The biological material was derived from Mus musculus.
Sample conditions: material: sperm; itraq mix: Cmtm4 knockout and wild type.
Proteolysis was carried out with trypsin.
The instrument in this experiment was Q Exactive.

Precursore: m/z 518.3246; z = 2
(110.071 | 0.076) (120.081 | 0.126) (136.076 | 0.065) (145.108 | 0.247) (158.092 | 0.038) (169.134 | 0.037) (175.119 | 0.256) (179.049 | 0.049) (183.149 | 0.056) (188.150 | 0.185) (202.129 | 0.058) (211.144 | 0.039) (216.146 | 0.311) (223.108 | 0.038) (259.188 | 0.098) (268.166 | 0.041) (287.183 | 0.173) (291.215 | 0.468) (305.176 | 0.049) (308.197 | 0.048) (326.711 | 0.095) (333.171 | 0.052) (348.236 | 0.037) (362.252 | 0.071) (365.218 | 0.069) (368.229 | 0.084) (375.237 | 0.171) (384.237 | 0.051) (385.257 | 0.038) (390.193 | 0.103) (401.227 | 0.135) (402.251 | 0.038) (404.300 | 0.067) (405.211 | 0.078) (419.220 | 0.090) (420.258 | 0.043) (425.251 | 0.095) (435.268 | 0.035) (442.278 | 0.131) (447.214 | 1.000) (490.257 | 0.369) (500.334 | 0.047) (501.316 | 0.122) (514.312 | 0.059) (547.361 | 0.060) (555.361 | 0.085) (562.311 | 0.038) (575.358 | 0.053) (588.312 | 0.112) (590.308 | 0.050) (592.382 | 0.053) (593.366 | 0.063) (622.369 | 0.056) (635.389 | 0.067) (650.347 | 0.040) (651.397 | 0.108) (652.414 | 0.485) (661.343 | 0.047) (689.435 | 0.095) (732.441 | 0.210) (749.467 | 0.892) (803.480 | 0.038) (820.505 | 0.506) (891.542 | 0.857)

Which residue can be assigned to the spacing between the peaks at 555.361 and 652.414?
The interval measures 97.053 and matches proline (P), residue mass 97.053.

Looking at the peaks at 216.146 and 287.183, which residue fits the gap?
The peaks are 71.037 apart, matching alanine (A) with residue mass 71.037.

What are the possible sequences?
1. [iTRAQ4plex]-AAPPLGPLR (confidence 99%)

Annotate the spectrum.
175.119 y1 +R
385.257 y3 +PL
442.278 y4 +G
555.361 y5 +L
652.414 y6 +P
326.711 y6^2
749.467 y7 +P
375.237 y7^2
820.505 y8 +A
216.146 b1 +[iTRAQ4plex]-A
287.183 b2 +A
384.237 b3 +P
651.397 b6 +PLG
158.092 y1-17
368.229 y3-17
425.251 y4-17
635.389 y6-17
732.441 y7-17
803.480 y8-17
188.150 a1
259.188 a2
183.149 PL-28 internal
211.144 PL internal
268.166 PLG internal
308.197 PPL internal
365.218 PPLG internal
575.358 PPLGPL internal
145.108 tag ion

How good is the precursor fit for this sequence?
We calculate m/z 518.3252, so the error is -1.2 ppm.